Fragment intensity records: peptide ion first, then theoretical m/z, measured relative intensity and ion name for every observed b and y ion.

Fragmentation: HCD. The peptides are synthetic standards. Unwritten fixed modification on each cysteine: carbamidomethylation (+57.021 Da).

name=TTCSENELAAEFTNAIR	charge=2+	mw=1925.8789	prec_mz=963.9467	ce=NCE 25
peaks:
175.119 | 14 "y_1"
203.103 | 4 "b_2"
288.203 | 8 "y_2"
359.240 | 8 "y_3"
363.133 | 5 "b_3"
450.165 | 4 "b_4"
473.283 | 13 "y_4"
574.331 | 23 "y_5"
579.208 | 8 "b_5"
693.251 | 7 "b_6"
721.399 | 43 "y_6"
822.293 | 21 "b_7"
850.442 | 51 "y_7"
862.899 | 19 "y_15++"
913.423 | 2 "y_16++"
921.479 | 91 "y_8"
935.378 | 12 "b_8"
992.516 | 100 "y_9"
1006.415 | 14 "b_9"
1077.452 | 9 "b_10"
1105.600 | 56 "y_10"
1206.494 | 7 "b_11"
1234.643 | 21 "y_11"
1348.686 | 30 "y_12"
1353.563 | 3 "b_12"
1454.610 | 2 "b_13"
1477.728 | 9 "y_13"
1564.760 | 16 "y_14"
1568.653 | 1 "b_14"
1639.690 | 2 "b_15"
1724.791 | 4 "y_15"
1752.775 | 2 "b_16"
$$$$

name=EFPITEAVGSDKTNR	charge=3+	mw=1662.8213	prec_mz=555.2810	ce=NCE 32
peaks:
175.119 | 8 "y_1"
277.118 | 7 "b_2"
289.162 | 2 "y_2"
389.196 | 6 "y_7++"
390.210 | 6 "y_3"
438.730 | 6 "y_8++"
474.249 | 17 "y_9++"
518.305 | 11 "y_4"
538.770 | 18 "y_10++"
589.294 | 100 "y_11++"
633.331 | 5 "y_5"
645.836 | 27 "y_12++"
694.362 | 51 "y_13++"
720.363 | 8 "y_6"
777.385 | 43 "y_7"
876.453 | 17 "y_8"
947.490 | 18 "y_9"
1076.533 | 7 "y_10"
1177.581 | 12 "y_11"
$$$$

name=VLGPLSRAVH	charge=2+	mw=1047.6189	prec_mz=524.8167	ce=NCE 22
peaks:
156.077 | 32 "y_1"
213.160 | 19 "b_2"
255.145 | 3 "y_2"
270.181 | 5 "b_3"
326.182 | 1 "y_3"
390.230 | 22 "y_7++"
418.741 | 100 "y_8++"
447.282 | 2 "b_9++"
475.283 | 32 "y_9++"
569.315 | 5 "y_5"
682.399 | 2 "y_6"
779.452 | 7 "y_7"
836.474 | 50 "y_8"
893.557 | 40 "b_9"
$$$$

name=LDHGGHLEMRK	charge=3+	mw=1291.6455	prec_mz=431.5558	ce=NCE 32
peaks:
147.113 | 6 "y_1"
217.631 | 1 "y_3++"
229.118 | 13 "b_2"
282.152 | 1 "y_4++"
303.214 | 6 "y_2"
309.143 | 23 "b_6++"
338.694 | 26 "y_5++"
365.685 | 5 "b_7++"
366.177 | 11 "b_3"
407.224 | 18 "y_6++"
423.199 | 2 "b_4"
430.206 | 3 "b_8++"
434.254 | 63 "y_3"
435.734 | 7 "y_7++"
464.245 | 75 "y_8++"
480.220 | 7 "b_5"
532.775 | 96 "y_9++"
563.297 | 100 "y_4"
573.777 | 4 "b_10++"
590.288 | 59 "y_10++"
617.279 | 27 "b_6"
676.381 | 52 "y_5"
813.440 | 9 "y_6"
870.461 | 13 "y_7"
927.483 | 37 "y_8"
$$$$

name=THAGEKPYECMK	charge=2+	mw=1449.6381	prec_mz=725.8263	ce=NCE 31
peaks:
147.113 | 10 "y_1"
239.114 | 100 "b_2"
278.153 | 11 "y_2"
310.151 | 35 "b_3"
367.172 | 5 "b_4"
438.184 | 15 "y_3"
496.215 | 17 "b_5"
567.227 | 7 "y_4"
587.253 | 7 "b_10++"
606.773 | 20 "y_10++"
624.310 | 13 "b_6"
652.774 | 5 "b_11++"
675.302 | 35 "y_11++"
730.290 | 2 "y_5"
827.343 | 58 "y_6"
955.438 | 15 "y_7"
1013.469 | 7 "b_9"
1084.480 | 6 "y_8"
1141.502 | 43 "y_9"
1173.499 | 5 "b_10"
1212.539 | 78 "y_10"
1304.540 | 4 "b_11"
$$$$

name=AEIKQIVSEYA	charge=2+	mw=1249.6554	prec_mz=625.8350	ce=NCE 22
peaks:
201.087 | 8 "b_2"
253.118 | 67 "y_2"
314.171 | 3 "b_3"
382.161 | 5 "y_3"
391.742 | 5 "b_7++"
435.258 | 3 "b_8++"
442.266 | 1 "b_4"
469.193 | 21 "y_4"
499.779 | 26 "b_9++"
525.795 | 2 "y_9++"
568.261 | 9 "y_5"
570.325 | 3 "b_5"
581.311 | 19 "b_10++"
681.345 | 1 "y_6"
683.409 | 17 "b_6"
782.477 | 51 "b_7"
809.404 | 2 "y_7"
869.509 | 12 "b_8"
937.499 | 5 "y_8"
998.552 | 100 "b_9"
1050.583 | 6 "y_9"
1161.615 | 1 "b_10"
$$$$

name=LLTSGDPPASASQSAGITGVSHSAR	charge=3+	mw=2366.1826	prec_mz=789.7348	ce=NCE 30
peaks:
175.119 | 2 "y_1"
227.175 | 13 "b_2"
328.223 | 3 "b_3"
557.279 | 3 "y_5"
679.345 | 3 "y_14++"
713.369 | 8 "y_7"
814.417 | 13 "y_8"
842.424 | 11 "y_18++"
890.950 | 100 "y_19++"
948.464 | 6 "y_20++"
984.522 | 10 "y_10"
1020.491 | 3 "y_22++"
1071.015 | 4 "y_23++"
1142.591 | 3 "y_12"
$$$$

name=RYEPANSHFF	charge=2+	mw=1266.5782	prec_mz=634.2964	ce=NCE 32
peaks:
166.086 | 8 "y_1"
313.155 | 18 "y_2"
320.172 | 2 "b_2"
366.177 | 4 "b_6++"
409.693 | 7 "b_7++"
410.193 | 1 "y_7++"
449.214 | 18 "b_3"
450.214 | 10 "y_3"
478.223 | 54 "b_8++"
537.246 | 3 "y_4"
551.757 | 21 "b_9++"
617.304 | 11 "b_5"
731.347 | 28 "b_6"
818.379 | 100 "b_7"
819.378 | 29 "y_7"
955.438 | 33 "b_8"
$$$$

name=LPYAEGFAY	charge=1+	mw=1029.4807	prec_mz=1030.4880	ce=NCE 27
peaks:
182.081 | 2 "y_1"
211.144 | 25 "b_2"
253.118 | 7 "y_2"
374.207 | 34 "b_3"
400.187 | 4 "y_3"
445.245 | 60 "b_4"
457.208 | 4 "y_4"
574.287 | 99 "b_5"
586.251 | 14 "y_5"
631.309 | 51 "b_6"
657.288 | 22 "y_6"
778.377 | 100 "b_7"
820.351 | 7 "y_7"
849.414 | 89 "b_8"
917.404 | 55 "y_8"
$$$$

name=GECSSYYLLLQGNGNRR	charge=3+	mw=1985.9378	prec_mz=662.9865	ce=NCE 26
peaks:
175.119 | 3 "y_1"
187.071 | 17 "b_2"
347.102 | 11 "b_3"
457.749 | 3 "y_8++"
514.291 | 3 "y_9++"
570.833 | 6 "y_10++"
652.365 | 24 "y_11++"
733.897 | 29 "y_12++"
777.413 | 41 "y_13++"
820.929 | 77 "y_14++"
900.944 | 100 "y_15++"
$$$$

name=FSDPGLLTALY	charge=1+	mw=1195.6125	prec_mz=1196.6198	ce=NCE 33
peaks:
295.165 | 9 "y_2"
350.135 | 16 "b_3"
504.209 | 23 "b_5"
617.293 | 93 "b_6"
730.377 | 100 "b_7"
831.425 | 47 "b_8"
847.492 | 35 "y_8"
902.462 | 66 "b_9"
1015.546 | 20 "b_10"
$$$$

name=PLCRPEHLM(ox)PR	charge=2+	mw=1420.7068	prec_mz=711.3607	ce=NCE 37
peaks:
175.119 | 100 "y_1"
211.144 | 26 "b_2"
272.172 | 46 "y_2"
371.175 | 32 "b_3"
445.719 | 48 "b_7++"
502.261 | 30 "b_8++"
527.276 | 36 "b_4"
753.371 | 42 "b_6"
890.430 | 31 "b_7"
895.445 | 22 "y_7"
1003.514 | 19 "b_8"
$$$$

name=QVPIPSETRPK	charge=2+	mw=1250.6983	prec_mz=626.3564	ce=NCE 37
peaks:
147.113 | 5 "y_1"
228.134 | 17 "b_2"
244.166 | 4 "y_2"
325.187 | 4 "b_3"
400.267 | 1 "y_3"
407.725 | 33 "y_7++"
464.267 | 1 "y_8++"
501.314 | 20 "y_4"
512.793 | 1 "y_9++"
630.357 | 7 "y_5"
717.389 | 19 "y_6"
814.442 | 100 "y_7"
927.526 | 4 "y_8"
1008.547 | 2 "b_9"
1024.579 | 91 "y_9"
$$$$

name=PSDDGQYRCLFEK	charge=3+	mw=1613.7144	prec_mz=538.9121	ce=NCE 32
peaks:
147.113 | 27 "y_1"
185.092 | 11 "b_2"
276.155 | 9 "y_2"
300.119 | 5 "b_3"
415.146 | 6 "b_4"
423.224 | 8 "y_3"
536.308 | 2 "y_4"
540.214 | 10 "b_9++"
572.284 | 2 "y_8++"
596.756 | 9 "b_10++"
600.795 | 29 "y_9++"
658.309 | 22 "y_10++"
670.290 | 2 "b_11++"
696.339 | 4 "y_5"
715.822 | 30 "y_11++"
734.812 | 3 "b_12++"
759.338 | 100 "y_12++"
1015.503 | 3 "y_7"
$$$$